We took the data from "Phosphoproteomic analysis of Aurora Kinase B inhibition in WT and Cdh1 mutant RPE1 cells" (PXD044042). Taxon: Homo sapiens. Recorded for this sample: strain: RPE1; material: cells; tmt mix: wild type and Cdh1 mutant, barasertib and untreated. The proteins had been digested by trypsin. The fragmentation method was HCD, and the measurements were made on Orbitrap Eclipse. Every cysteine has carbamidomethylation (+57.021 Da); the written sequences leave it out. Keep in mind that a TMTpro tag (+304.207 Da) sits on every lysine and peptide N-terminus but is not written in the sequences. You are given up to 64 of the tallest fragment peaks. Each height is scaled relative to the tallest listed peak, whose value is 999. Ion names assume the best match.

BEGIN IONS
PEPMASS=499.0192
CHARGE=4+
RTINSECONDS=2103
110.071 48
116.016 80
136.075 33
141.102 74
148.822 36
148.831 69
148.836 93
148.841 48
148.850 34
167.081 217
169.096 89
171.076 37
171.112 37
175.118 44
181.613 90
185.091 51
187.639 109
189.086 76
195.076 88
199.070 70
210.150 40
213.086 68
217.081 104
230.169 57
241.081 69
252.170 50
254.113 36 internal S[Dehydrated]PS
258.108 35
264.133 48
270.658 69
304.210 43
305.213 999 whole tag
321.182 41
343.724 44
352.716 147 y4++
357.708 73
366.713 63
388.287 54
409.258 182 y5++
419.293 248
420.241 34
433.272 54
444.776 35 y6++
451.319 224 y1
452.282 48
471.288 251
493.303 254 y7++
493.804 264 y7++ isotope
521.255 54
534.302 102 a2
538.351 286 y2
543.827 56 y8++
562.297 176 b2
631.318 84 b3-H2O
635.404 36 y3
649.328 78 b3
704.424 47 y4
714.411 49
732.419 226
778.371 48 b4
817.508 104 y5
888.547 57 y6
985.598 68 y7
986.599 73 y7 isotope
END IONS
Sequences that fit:
1. PCSEETPAIS[Dehydrated]PSK (prob. 0.90)
Error: -0.3 ppm
Bond coverage: 11 of 12
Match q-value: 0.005
Observed mass: 1992.048 Da
Residues the ladder does not order: P1-C2